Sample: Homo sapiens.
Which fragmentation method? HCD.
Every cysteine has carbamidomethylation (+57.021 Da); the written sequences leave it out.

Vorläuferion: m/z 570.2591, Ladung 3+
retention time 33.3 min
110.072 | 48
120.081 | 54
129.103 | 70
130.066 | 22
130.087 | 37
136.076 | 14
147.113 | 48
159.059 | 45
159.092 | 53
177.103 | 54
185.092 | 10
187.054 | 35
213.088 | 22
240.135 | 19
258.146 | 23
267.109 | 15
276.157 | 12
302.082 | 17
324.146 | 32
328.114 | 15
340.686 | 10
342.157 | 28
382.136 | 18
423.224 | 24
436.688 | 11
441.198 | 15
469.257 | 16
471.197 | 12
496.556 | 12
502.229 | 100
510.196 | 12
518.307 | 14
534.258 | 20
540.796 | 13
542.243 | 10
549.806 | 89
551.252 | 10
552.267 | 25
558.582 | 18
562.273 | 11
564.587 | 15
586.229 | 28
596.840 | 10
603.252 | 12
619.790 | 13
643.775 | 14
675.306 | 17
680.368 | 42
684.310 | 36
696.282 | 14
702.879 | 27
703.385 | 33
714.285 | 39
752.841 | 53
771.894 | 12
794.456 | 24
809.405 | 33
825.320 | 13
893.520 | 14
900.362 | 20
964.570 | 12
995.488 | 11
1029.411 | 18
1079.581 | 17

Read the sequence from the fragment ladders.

Taking the precursor at m/z 570.2591 with its charge of 3+, we get a neutral mass of 1707.755 Da.

y ladder (C-terminus first), start = water + proton (19.018):
y1 147.113: +128.095 = K
y2 276.157: +129.044 = E
y3 423.224: +147.067 = F
y4 552.267: +129.043 = E
y5 680.368: +128.101 = K
y6 809.405: +129.037 = E
y7 995.488: +186.083 = W
MH+ minus the last y ion: 713.27 = an open gap

Starting from a proton (1.007), the b series reads from the N-terminus:
b(n) 342.157: +341.150 = an open gap
b(n) 471.197: +129.040 = E
b(n) 586.229: +115.032 = D
b(n) 714.285: +128.056 = Q
b(n) 900.362: +186.077 = W
b(n) 1029.411: +129.049 = E

Result: (341.150 Da)EDQWEKEFEK, incomplete where a mass is shown.

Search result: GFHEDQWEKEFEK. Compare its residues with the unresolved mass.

GFH weighs 341.149, for the gap of 341.150.
The whole peptide comes to 1707.753 Da, against 1707.755 measured.

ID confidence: very strong, 99%
Assigned peaks:
m/z 502.229: y11 3+
m/z 129.103: y1-H2O
m/z 177.103: a2
m/z 120.081: imm F
m/z 159.092: imm W
m/z 752.841: y11 2+
m/z 147.113: y1
m/z 110.072: imm H
m/z 680.368: y5
m/z 714.285: b6
m/z 130.087: y1-NH3
m/z 684.310: y10 2+
m/z 809.405: y6
m/z 324.146: b3-H2O
m/z 586.229: b5
m/z 342.157: b3
m/z 552.267: y4
m/z 423.224: y3
m/z 258.146: y2-H2O
m/z 534.258: y4-H2O
m/z 900.362: b7
m/z 1029.411: b8
m/z 382.136: internal HED
m/z 675.306: y10-H2O 2+
m/z 564.587: parent-NH3 3+
m/z 267.109: internal HE
m/z 643.775: b10 2+
m/z 696.282: b6-H2O
m/z 619.790: y9 2+
m/z 510.196: internal HEDQ
m/z 471.197: b4
m/z 276.157: y2
m/z 562.273: y8 2+
m/z 995.488: y7
m/z 551.252: y12 3+
m/z 340.686: y5 2+